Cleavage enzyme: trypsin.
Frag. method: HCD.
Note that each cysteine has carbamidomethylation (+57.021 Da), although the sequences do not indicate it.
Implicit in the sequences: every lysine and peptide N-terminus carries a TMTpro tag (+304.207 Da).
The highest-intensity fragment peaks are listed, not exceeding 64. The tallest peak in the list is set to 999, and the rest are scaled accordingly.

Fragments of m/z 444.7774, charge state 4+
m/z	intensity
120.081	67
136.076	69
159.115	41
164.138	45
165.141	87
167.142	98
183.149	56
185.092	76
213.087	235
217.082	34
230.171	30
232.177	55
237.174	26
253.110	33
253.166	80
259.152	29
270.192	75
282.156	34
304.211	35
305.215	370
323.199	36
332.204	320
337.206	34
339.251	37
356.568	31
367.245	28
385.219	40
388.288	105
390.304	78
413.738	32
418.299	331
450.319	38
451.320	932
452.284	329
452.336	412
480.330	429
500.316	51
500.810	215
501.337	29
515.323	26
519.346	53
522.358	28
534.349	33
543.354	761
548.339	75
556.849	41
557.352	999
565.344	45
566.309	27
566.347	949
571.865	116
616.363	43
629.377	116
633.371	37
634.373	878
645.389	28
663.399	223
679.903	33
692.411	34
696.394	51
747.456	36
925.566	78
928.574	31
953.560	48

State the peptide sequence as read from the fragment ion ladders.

A precursor at m/z 444.7774 with charge 4+ means a neutral mass of 1775.080 Da.

y ions: C-terminus first, starting mass water plus a proton (19.018):
y1 451.320: +432.302 = K(+304.21)
y2 566.347: +115.027 = D
y3 663.399: +97.052 = P
Mass difference, last y ion to MH+: 1112.69 = a gap of unknown composition

Starting from a proton (1.007), the b series reads from the N-terminus:
b1 418.299: +417.292 = L/I with the terminal +304.21
b2 519.346: +101.047 = T
b3 634.373: +115.027 = D
b4 747.456: +113.083 = L/I

Across the two ladders, b 747.456 to the complement of y 663.399: 366.24 = a gap of unknown composition

Putting the steps together: LTDL(366.24 Da)PDK. This is not a full sequence. L is written for L/I.

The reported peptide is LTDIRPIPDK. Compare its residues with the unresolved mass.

366.24: RPI, 366.238 by calculation
The peptide's calculated mass is 1775.080 Da.

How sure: confident, 99%
What each peak is: 451.320 is y1, 566.347 is y2, 663.399 is y3, 332.204 is y3^2+, 515.323 is y6^2+, 571.865 is y7^2+, 629.377 is y8^2+, 679.903 is y9^2+, 418.299 is b1, 519.346 is b2, 634.373 is b3, 747.456 is b4, 452.284 is b5^2+, 500.810 is b6^2+, 557.352 is b7^2+, 548.339 is y2-H2O, 645.389 is y3-H2O, 323.199 is y3-H2O^2+, 501.337 is b2-H2O, 616.363 is b3-H2O, 390.304 is a1, 185.092 is internal PD-CO, 213.087 is internal PD, 217.082 is internal TD, 270.192 is internal IR, 367.245 is internal IRP, 385.219 is internal DIR, 480.330 is internal IRPI, 305.215 is cleaved tag